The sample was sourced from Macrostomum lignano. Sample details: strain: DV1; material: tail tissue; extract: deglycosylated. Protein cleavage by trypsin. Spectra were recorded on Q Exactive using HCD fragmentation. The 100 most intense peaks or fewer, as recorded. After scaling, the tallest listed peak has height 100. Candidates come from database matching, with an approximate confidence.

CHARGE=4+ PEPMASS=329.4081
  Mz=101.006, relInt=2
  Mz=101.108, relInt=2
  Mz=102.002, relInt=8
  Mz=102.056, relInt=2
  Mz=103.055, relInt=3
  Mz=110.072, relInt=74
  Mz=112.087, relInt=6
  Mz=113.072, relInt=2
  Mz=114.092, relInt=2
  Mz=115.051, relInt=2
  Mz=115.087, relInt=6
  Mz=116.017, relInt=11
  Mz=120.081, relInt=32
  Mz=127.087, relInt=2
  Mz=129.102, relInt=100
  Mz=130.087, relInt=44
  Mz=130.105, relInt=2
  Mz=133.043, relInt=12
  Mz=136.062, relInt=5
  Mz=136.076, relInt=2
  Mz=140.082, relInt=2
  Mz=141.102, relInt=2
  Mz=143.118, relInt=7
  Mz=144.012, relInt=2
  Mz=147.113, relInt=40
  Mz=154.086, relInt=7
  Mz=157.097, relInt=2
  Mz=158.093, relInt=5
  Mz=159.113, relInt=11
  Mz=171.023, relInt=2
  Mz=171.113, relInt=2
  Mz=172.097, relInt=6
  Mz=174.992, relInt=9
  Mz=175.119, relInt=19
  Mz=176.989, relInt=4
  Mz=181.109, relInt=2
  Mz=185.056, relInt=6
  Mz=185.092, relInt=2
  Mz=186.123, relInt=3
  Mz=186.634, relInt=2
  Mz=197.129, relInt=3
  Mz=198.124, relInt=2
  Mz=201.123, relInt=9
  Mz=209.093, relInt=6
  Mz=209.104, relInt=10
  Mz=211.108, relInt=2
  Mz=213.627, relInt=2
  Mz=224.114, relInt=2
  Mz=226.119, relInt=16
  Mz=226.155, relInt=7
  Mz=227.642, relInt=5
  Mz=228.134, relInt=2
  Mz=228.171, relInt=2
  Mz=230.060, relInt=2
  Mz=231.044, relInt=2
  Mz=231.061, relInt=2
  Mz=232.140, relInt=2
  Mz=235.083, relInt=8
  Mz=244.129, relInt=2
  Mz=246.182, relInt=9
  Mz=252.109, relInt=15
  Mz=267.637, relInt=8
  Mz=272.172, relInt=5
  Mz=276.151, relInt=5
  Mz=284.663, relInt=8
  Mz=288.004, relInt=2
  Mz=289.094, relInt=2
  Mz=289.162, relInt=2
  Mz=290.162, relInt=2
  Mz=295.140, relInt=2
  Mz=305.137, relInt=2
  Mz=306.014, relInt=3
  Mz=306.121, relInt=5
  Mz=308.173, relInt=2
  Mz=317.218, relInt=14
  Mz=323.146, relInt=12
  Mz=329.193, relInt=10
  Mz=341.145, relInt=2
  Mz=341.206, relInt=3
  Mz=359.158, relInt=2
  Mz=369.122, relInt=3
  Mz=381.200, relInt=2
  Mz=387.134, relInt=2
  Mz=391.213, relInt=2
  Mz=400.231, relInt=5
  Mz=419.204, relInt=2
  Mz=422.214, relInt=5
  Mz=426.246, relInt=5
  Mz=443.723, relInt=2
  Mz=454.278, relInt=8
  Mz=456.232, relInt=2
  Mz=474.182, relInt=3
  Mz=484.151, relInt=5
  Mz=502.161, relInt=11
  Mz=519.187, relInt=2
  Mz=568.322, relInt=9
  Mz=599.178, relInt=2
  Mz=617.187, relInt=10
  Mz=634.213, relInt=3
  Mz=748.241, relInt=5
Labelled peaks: 129.10 y1-H2O; 110.07 H immonium; 130.09 y1-NH3; 147.11 y1; 317.22 y3; 133.04 a1; 323.15 internal NHA; 159.11 y3²⁺; 502.16 b4-NH3; 617.19 b5-NH3; 568.32 y5; 246.18 y2; 284.66 y5²⁺; 454.28 y4; 422.21 internal NHAV; 276.15 y5-NH3²⁺; 227.64 y4²⁺; 474.18 internal DKDD; 634.21 b5; 341.21 y6²⁺; 308.17 internal HAV; 130.11 y1-H2O+i; 387.13 b3-NH3; 101.11 K immonium; 359.16 internal DKD; 519.19 b4; 228.17 y2-H2O; 456.23 y8²⁺
Sequence: C[Carbamidomethyl]DKDDINHAVK
How sure: 99%
PTMs: carbamidomethylation on C1
Formula: C53H87N17O20S
Error: -0.1 ppm
Matched intensity: 54%
Bonds covered: 8 of 10
Residues whose order the peaks leave open: C1-K3